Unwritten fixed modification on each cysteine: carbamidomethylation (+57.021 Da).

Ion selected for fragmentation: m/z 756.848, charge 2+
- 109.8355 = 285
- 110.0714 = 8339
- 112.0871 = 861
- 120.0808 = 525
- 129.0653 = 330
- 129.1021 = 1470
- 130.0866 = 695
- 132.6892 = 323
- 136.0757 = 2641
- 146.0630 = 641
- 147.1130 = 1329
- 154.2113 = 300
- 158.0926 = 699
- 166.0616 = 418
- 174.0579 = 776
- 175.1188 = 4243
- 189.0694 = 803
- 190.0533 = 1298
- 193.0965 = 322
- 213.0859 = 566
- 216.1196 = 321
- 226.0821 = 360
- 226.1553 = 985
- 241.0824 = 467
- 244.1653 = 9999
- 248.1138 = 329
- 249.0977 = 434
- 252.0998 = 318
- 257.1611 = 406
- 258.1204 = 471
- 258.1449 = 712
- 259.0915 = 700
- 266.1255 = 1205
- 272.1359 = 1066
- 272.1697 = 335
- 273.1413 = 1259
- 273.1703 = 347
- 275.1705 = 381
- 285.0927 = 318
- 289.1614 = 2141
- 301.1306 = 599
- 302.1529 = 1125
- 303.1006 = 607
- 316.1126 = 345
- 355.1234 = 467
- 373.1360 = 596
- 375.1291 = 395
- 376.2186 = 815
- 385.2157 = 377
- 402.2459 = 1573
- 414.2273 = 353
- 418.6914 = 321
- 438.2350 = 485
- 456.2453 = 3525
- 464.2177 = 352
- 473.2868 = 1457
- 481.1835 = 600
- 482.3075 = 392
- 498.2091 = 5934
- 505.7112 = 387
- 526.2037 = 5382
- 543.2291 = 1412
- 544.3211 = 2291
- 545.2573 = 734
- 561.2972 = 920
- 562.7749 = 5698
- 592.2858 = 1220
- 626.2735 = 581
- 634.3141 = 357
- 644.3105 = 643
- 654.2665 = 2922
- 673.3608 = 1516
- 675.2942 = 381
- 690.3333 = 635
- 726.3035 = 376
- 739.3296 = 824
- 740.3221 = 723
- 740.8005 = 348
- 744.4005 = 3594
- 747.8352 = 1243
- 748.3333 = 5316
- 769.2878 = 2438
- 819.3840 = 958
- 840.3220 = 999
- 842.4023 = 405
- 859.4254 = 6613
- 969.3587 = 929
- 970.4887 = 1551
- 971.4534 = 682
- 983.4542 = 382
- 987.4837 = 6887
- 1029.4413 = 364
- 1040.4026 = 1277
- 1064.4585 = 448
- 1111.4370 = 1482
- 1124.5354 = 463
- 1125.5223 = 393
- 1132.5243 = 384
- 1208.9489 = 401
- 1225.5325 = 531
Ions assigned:
175.1188,y1
289.1614,y2
402.2459,y3
473.2868,y4
544.3211,y5
673.3608,y6
744.4005,y7
859.4254,y8
987.4837,y9
1124.5354,y10
562.7749,y10^2
644.3105,y11^2
226.0821,b2
526.2037,b4
654.2665,b5
769.2878,b6
840.3220,b7
969.3587,b8
1040.4026,b9
1111.4370,b10
158.0926,y1-NH3
272.1359,y2-NH3
385.2157,y3-NH3
842.4023,y8-NH3
498.2091,a4
747.8352,p-H2O^2
748.3333,p-NH3^2
266.1255,internal-HQ
301.1306,internal-YH
316.1126,internal-DAE
543.2291,internal-NYHQ
110.0714,immonium H
112.0871,immonium R-NH3
136.0757,immonium Y
Putative peptide: [-17.0265]-QNYHQDAEAAINR - 99%
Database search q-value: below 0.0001 | Protein match: Ferritin heavy chain (Fth1, P09528) | Protein positions: 11-23 | Organism: Mus musculus

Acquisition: The sample originates from Mus musculus. Conditions of this sample: material: brain tryptic digest; dose: 100 ng peptide injected. Enzyme: trypsin. Instrument: Q Exactive; fragmentation: HCD.